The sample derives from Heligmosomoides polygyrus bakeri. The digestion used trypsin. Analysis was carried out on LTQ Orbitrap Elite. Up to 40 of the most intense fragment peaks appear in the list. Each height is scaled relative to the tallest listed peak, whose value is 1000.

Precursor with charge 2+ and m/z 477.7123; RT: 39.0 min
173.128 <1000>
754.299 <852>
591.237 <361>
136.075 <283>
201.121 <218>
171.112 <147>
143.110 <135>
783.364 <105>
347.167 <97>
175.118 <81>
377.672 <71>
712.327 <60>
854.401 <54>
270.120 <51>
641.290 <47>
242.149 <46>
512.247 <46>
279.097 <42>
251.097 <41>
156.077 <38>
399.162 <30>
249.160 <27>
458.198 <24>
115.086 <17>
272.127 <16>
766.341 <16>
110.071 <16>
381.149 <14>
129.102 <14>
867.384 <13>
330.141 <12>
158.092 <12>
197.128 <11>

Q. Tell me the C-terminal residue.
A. The residue is arginine (R).

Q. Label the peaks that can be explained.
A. y1 +R 175.118, y3 +GD 347.167, y5 +DE 591.237, y6 +Y 754.299, y7 +L 867.384, b2 +SL 201.121, y1-17 158.092, y3-17 330.141, y4-18 458.198, a2 173.128, YD internal 279.097, Imm-Y 136.075

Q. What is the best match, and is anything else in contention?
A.
* SLYDEGDR (very high, 99%)

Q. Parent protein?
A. F-BAR domain-containing protein (HPBE_LOCUS9834, A0A3P7ZEG5), residues 704 to 711.